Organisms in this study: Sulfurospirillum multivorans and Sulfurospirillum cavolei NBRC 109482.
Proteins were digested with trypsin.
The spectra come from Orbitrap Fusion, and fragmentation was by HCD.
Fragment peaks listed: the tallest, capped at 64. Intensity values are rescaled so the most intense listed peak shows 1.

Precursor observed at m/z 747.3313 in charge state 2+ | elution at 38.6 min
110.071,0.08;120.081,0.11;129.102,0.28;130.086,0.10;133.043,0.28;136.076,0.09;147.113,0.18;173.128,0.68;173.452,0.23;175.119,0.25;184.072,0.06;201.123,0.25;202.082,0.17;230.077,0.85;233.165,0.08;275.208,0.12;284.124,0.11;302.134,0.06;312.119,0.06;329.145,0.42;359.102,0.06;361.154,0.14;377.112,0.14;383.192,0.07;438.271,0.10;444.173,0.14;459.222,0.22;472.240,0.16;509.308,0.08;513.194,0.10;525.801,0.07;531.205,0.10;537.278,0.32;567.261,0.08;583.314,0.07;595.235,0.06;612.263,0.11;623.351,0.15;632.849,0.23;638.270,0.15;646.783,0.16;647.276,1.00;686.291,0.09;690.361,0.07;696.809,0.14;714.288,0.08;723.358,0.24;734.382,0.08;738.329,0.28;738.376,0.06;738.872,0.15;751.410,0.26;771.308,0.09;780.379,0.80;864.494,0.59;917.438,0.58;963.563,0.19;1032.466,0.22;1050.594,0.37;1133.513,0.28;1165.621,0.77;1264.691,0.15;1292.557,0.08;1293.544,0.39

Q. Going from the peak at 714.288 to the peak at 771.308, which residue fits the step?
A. Gap of 57.020 observed, consistent with residue mass 57.021 for glycine (G).

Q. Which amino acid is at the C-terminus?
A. Arginine [R].

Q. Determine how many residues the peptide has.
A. 13 residues long.

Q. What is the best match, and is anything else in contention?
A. TVC[+57.0215]TN[+0.9840]HGWGSAFR, confident, 99%

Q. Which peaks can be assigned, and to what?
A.
175.119	y1+
537.278	y5+
723.358	y6+
780.379	y7+
917.438	y8+
459.222	y8++
1032.466	y9+
1133.513	y10+
567.261	y10++
1293.544	y11+
647.276	y11++
696.809	y12++
201.123	b2+
361.154	b3+
714.288	b6+
771.308	b7+
638.270	y11-H2O++
173.128	a2+
686.291	a6+
738.329	parent-H2O++
359.102	internal C[+57.0215]TN[+0.9840]-H2O
377.112	internal C[+57.0215]TN[+0.9840]
110.071	immonium H
120.081	immonium F
133.043	immonium C(cam)

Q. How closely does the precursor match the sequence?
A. The mass error is -2.5 ppm, as the calculated m/z is 747.3332.

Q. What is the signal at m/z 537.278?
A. m/z 537.278 is y5+: the last 5 residues (GSAFR), charge 1+.

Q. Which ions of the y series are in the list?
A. y1, y5, y6, y7, y8, y9, y10, y11 and y12.

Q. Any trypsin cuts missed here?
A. Zero.